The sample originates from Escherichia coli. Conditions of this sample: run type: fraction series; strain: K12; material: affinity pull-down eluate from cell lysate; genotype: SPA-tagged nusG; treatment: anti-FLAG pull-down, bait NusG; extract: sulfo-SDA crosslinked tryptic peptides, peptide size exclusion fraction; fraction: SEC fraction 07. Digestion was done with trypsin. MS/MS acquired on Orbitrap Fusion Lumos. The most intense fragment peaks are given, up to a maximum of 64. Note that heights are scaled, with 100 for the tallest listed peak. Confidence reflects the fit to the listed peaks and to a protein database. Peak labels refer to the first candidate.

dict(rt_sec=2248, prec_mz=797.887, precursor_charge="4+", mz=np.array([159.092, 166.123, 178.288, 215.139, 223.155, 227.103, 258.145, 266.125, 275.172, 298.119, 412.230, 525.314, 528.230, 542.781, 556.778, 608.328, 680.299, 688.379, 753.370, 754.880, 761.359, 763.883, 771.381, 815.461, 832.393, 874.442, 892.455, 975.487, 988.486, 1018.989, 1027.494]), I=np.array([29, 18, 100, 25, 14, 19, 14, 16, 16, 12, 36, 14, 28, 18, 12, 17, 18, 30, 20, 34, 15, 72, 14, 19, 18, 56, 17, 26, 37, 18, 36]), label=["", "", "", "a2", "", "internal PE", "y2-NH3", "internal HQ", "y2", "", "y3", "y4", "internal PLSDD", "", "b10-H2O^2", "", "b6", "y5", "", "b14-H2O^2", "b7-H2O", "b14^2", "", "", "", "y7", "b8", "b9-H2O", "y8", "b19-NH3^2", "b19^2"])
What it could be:
  ELEGHNVLTHLGPEPLSDDFNGEYLHQK (confidence 90%)
Chemical formula: C141H210N38O47; Calculated monoisotopic mass: 3187.5211 Da; Matched intensity: 66%; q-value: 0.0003; Residues whose order the peaks leave open: E1-N6, V7-L8, T9-E14, P15-D19, G22-E23, Q27-K28